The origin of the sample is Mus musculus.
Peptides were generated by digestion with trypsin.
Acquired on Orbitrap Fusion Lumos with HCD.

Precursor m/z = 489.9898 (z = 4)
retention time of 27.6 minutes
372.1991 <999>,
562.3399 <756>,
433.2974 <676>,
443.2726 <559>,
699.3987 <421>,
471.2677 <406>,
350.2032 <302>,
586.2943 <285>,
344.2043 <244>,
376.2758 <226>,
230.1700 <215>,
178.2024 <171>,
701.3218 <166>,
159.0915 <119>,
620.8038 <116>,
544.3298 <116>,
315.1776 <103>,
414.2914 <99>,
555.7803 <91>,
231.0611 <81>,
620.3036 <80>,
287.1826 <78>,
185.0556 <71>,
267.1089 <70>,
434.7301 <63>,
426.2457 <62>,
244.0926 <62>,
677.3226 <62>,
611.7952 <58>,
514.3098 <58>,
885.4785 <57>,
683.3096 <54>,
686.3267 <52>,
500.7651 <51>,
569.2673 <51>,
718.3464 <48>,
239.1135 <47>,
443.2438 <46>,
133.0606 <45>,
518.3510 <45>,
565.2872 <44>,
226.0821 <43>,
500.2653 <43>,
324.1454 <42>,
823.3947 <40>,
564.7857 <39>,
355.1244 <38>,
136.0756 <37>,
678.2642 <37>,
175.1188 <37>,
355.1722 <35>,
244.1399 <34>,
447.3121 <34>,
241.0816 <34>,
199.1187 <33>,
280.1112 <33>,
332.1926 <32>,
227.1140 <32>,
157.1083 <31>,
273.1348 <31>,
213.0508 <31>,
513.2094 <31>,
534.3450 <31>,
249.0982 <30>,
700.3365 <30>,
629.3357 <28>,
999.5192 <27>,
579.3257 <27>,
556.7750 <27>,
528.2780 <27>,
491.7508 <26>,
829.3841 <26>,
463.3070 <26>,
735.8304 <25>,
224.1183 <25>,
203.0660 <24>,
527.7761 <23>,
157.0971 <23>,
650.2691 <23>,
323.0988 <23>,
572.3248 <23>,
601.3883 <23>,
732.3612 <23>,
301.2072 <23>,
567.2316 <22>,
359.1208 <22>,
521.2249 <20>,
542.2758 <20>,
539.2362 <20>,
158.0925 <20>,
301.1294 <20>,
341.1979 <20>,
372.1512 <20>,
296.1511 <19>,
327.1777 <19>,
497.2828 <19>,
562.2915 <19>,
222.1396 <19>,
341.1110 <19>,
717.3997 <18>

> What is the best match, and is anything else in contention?
RSAGVDDQENWHEGK[+229.1629]
ID confidence: 0.99

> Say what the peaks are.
[(157.10, "GV internal"), (158.09, "b3^2"), (159.09, "imm(W)"), (203.07, "DD-CO internal"), (227.11, "b2-NH3"), (230.17, "cleaved tag"), (231.06, "DD internal"), (239.11, "HE-CO internal"), (244.09, "DQ internal"), (244.14, "b2"), (249.10, "HE-H2O internal"), (267.11, "HE internal"), (273.13, "NW-CO internal"), (287.18, "a3"), (296.15, "WH-CO internal"), (301.13, "NW internal"), (315.18, "b3"), (324.15, "WH internal"), (341.20, "y4-H2O^2"), (344.20, "a4"), (350.20, "y4^2"), (355.17, "b4-NH3"), (359.12, "DDQ internal"), (372.15, "QEN internal"), (372.20, "b4"), (376.28, "y1"), (433.30, "y2"), (434.73, "y5-NH3^2"), (443.24, "y5^2"), (443.27, "a5"), (471.27, "b5"), (491.75, "y6-NH3^2"), (500.27, "y6^2"), (500.77, "y6^2+i"), (544.33, "y3-H2O"), (555.78, "y7-H2O^2"), (562.34, "y3"), (564.79, "y7^2"), (565.29, "y7^2+i"), (567.23, "ENWH internal"), (569.27, "b6-NH3"), (586.29, "b6"), (620.30, "y8-NH3^2"), (620.80, "y8-NH3^2+i"), (677.32, "y9-H2O^2"), (683.31, "b7-H2O"), (686.33, "y9^2"), (699.40, "y4"), (701.32, "b7"), (829.38, "b8"), (885.48, "y5"), (999.52, "y6")]